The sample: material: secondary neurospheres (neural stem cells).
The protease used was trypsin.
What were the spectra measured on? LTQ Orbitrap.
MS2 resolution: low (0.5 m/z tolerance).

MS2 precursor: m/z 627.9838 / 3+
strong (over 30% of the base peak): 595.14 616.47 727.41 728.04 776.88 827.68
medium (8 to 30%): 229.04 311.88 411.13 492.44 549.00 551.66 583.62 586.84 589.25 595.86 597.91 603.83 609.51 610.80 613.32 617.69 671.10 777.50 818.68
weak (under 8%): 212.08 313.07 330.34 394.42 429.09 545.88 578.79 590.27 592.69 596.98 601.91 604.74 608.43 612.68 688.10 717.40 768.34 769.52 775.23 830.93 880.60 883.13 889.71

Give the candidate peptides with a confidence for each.
NNTVIDELPFKS(ph)PVTK [fairly confident, 95%]

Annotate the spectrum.
mz,ion
212.08,b_2-NH3
229.04,b_2
411.13,b_4-H2O
429.09,b_4
492.44,y_8^2
549.00,y_9^2
595.14,prec-H3PO4^3
613.32,y_10^2
671.10,y_11^2 or b_12-H3PO4^2
727.41,y_12^2
776.88,y_13^2
827.68,y_14^2

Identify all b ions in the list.
b2 and b4.